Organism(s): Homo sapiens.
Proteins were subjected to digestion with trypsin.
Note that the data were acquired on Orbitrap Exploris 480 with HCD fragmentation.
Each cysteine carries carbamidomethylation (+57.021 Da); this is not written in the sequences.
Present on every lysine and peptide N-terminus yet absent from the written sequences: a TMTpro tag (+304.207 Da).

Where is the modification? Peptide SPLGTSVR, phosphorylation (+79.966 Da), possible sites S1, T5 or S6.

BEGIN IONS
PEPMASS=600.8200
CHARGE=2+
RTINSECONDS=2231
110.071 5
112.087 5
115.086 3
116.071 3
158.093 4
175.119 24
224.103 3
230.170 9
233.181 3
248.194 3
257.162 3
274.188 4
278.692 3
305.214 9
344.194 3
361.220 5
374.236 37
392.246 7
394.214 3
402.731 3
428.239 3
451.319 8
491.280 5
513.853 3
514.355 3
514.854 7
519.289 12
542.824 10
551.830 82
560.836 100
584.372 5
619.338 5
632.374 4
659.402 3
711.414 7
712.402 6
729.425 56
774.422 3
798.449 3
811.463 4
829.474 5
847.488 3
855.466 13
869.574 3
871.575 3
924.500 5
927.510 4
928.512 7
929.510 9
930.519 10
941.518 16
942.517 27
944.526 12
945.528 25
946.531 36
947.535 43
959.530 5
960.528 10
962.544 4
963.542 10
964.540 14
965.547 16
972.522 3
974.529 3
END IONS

Agreement with y5 at 519.289, y6 at 632.374 and y7 at 729.425 is found for S1 but not for T5. Looking at y3 at 361.220, y5 at 519.289 and y7 at 729.425, the match is with S1, not with S6. The modification is assigned to S1: S[Phospho]PLGTSVR.

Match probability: 0.99
Annotation: {"imm(R-17)": 112.087, "y1-17": 158.093, "y1": 175.119, "y2-17": 257.162, "y2": 274.188, "cleaved tag": 305.214, "y3-17": 344.194, "y3": 361.220, "y5": 519.289, "p-98^2+": 551.830, "b3-98": 584.372, "y6": 632.374, "y7-18": 711.414, "y7-17": 712.402, "y7": 729.425, "b6-98": 829.474}